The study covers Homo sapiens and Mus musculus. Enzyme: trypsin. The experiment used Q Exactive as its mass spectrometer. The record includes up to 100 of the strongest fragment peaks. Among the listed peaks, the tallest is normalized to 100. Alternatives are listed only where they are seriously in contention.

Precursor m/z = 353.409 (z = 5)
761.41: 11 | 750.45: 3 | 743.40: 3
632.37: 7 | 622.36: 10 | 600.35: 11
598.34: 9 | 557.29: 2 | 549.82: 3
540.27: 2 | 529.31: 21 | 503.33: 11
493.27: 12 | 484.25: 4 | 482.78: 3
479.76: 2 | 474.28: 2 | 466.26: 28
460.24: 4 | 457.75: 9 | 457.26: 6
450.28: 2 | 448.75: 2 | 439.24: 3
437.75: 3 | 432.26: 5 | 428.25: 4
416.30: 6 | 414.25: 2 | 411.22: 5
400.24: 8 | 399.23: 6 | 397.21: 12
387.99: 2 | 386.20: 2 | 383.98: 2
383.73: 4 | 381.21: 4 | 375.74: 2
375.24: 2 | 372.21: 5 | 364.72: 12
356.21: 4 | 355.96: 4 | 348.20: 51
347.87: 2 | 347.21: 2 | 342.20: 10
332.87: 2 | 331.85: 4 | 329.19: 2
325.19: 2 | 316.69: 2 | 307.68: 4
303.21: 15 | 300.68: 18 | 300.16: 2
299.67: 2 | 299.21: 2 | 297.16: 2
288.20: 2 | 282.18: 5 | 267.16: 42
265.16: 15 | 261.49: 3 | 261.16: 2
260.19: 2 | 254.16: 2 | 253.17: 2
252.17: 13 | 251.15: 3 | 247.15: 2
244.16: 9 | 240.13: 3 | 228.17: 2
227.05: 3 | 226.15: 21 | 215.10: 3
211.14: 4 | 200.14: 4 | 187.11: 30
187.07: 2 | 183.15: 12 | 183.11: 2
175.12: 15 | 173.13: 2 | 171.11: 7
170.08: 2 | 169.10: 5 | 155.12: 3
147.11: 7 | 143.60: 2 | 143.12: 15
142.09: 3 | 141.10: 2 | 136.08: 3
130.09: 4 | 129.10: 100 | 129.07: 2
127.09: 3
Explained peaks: 143.60 y2-NH3++, 175.12 y1, 187.11 a2, 215.10 b2, 265.16 y4++, 267.16 y7+++, 282.18 int. PIA, 300.16 int. IAD, 300.68 y5++, 303.21 y2, 325.19 b3-H2O, 329.19 y9+++, 356.21 y6-NH3++, 364.72 y6++, 386.20 int. ADAK, 397.21 int. PIAD, 399.23 y11+++, 400.24 y7++, 414.25 y3-H2O, 432.26 y3, 448.75 y8-H2O++, 457.75 y8++, 474.28 y13+++, 482.78 b9++, 493.27 y9++, 529.31 y4, 549.82 y10++, 598.34 y11++, 600.35 y5, 622.36 int. PKPIAD
Top candidate: DVKPKPIADAKAPEKR (confidence 99%)
Mods: none
Monoisotopic mass: 1762.0101 Da
Cleavages seen: 13 of 15
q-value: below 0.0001
Organism: Homo sapiens
Precursor neutral mass: 1762.009 Da
Further peaks fit a co-eluting peptide: KGIEESLRK [z=3] - 147.11 y1, 299.21 b3, 416.30 y3, 428.25 b4, 503.33 y4, 557.29 b5, 632.37 y5, 761.41 y6